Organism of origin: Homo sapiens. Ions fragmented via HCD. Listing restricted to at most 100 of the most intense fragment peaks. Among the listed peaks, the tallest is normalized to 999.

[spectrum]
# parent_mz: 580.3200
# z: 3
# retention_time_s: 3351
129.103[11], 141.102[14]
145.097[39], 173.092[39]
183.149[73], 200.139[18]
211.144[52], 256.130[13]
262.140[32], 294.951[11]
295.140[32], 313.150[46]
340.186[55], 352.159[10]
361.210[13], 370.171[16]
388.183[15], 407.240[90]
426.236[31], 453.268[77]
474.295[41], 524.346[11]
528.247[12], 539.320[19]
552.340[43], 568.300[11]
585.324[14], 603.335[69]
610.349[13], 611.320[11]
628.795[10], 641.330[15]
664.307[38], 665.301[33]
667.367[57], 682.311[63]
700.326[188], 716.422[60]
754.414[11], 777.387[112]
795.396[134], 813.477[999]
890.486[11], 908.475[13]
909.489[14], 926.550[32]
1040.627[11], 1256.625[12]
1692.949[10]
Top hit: ATTNPSQLLPLELVDK
P(correct): 90%
Mods: none
Molecular formula: C77H131N19O26
Monoisotopic mass: 1737.9513 Da
Cleavages seen: 10 of 15
Protein: U6 snRNA-associated Sm-like protein LSm5 (LSM5, Q9Y4Y9)
Position in protein: 5-20
Taxon: Homo sapiens
Order taken from the database: A1-T2, T3-N4, P5-Q7, D15-K16
Assigned peaks: {"y1-H2O": 129.103, "a2": 145.097, "b2": 173.092, "internal LP-CO": 183.149, "internal LP": 211.144, "b3-H2O": 256.130, "y2": 262.140, "internal TNP-H2O": 295.140, "internal TNP": 313.150, "internal PLE": 340.186, "y3": 361.210, "b4-H2O": 370.171, "b4": 388.183, "y7^2": 407.240, "internal PSQL": 426.236, "internal LPLE": 453.268, "y4": 474.295, "internal PSQLL": 539.320, "internal PLELV": 552.340, "y5-H2O": 585.324, "y5": 603.335, "internal PLELVD": 667.367, "b7-H2O": 682.311, "b7": 700.326, "y6": 716.422, "b8-H2O": 795.396, "y7": 813.477, "b9-H2O": 908.475, "y8": 926.550}